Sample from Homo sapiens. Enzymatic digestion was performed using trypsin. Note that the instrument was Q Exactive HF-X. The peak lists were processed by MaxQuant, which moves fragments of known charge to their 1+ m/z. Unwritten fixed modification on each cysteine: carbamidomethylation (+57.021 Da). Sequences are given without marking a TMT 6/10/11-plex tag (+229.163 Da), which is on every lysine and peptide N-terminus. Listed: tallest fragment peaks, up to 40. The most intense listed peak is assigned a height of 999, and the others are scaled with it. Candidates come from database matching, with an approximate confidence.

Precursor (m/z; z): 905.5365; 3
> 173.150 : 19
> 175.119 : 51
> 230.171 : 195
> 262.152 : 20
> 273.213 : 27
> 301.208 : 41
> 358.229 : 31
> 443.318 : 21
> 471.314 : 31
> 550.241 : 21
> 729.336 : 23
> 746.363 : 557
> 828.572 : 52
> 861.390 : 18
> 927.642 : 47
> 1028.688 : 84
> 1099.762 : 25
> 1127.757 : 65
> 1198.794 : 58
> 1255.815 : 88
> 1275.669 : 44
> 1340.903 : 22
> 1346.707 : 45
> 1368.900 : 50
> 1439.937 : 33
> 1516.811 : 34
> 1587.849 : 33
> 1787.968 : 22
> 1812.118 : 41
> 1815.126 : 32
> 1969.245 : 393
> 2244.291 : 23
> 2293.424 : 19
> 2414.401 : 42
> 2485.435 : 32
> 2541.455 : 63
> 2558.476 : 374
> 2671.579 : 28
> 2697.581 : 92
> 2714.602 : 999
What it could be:
1) AGIKVTVAGLAGKDPVQCSR 0.99
Mods: only the fixed ones
Formula: C110[13C]12H211N30[15N]3O33S
Monoisotopic mass: 2713.5881 Da
Precursor mass error: -0.2 ppm
Matched intensity: 83%
Taxon: Homo sapiens
Interpreted peaks:
2714.602: parent
746.363: y6
1969.245: b14
230.171: cleaved tag
1255.815: b9
1028.688: b6
1127.757: b7
1198.794: b8
828.572: b4
175.119: y1
1368.900: b10
927.642: b5
1346.707: y10
1275.669: y9
2414.401: y19
301.208: b1
1516.811: y12
1587.849: y13
1439.937: b11
358.229: b2
471.314: b3
273.213: a1
1099.762: a7
729.336: y6-NH3
2244.291: y17
1340.903: a10
1787.968: y15
550.241: y4
443.318: a3
262.152: y2
2293.424: b17
861.390: y7